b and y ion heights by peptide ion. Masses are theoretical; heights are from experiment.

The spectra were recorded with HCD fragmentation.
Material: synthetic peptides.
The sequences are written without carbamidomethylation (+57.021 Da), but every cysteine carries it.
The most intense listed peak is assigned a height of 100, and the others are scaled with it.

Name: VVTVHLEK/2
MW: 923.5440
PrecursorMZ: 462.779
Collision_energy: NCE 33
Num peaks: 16
147.113 8 y1
199.144 27 b2
263.653 3 y4++
276.155 5 y2
300.192 4 b3
313.187 2 y5++
363.711 9 y6++
389.239 15 y3
413.245 7 y7++
526.298 42 y4
536.319 1 b5
625.367 17 y5
649.403 1 b6
726.414 100 y6
778.446 1 b7
825.483 25 y7

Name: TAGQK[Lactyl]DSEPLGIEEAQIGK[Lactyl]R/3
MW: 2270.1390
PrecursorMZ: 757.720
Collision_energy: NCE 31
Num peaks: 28
175.119 35 y1
230.114 2 b3
375.235 7 y2
432.257 17 y3
493.725 2 b9++
545.341 13 y4
550.267 4 b10++
558.306 8 y9++
578.778 9 b11++
635.320 2 b12++
673.315 5 b6
673.399 11 y5
691.886 2 y12++
699.841 3 b13++
744.436 10 y6
756.407 2 y13++
760.347 2 b7
873.479 13 y7
889.390 11 b8
957.494 10 y16++
1002.521 16 y8
1021.524 5 y17++
1085.553 2 y19++
1099.527 4 b10
1115.605 100 y9
1156.548 2 b11
1172.627 1 y10
1269.632 2 b12

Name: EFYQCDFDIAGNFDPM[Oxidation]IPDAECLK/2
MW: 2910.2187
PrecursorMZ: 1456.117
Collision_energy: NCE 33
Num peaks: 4
147.113 14 y1
277.118 100 b2
440.182 22 b3
568.240 34 b4

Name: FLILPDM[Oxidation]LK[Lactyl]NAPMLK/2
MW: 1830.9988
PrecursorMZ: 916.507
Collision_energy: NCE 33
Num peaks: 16
147.113 7 y1
260.197 6 y2
261.160 100 b2
374.244 30 b3
391.237 2 y3
487.328 1 b4
488.290 22 y4
559.327 6 y5
673.346 13 y11++
729.888 4 y12++
873.486 9 y7
986.570 4 y8
1133.606 4 y9
1248.633 3 y10
1345.685 25 y11
1458.770 3 y12

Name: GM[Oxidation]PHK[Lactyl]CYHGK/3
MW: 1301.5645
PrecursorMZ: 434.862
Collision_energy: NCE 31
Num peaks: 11
147.113 21 y1
171.100 1 y3++
204.134 100 y2
205.064 71 b2
252.632 8 y4++
320.150 27 b5++
341.193 27 y3
400.165 3 b6++
432.705 18 y6++
504.257 31 y4
578.737 3 b9++

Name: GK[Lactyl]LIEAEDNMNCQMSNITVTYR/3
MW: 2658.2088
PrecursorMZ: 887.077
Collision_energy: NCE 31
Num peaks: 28
175.119 23 y1
258.145 100 b2
338.182 11 y2
371.229 77 b3
439.230 57 y3
464.735 1 b8++
484.313 19 b4
521.756 1 b9++
538.298 29 y4
587.276 1 b10++
606.806 1 y10++
613.356 13 b5
639.346 70 y5
684.393 7 b6
686.821 1 y11++
752.430 23 y6
788.343 2 b13++
813.435 8 b7
853.863 1 b14++
866.473 25 y7
928.462 3 b8
953.505 56 y8
1042.505 4 b9
1084.546 35 y9
1173.546 6 b10
1212.604 20 y10
1287.589 1 b11
1793.750 1 b15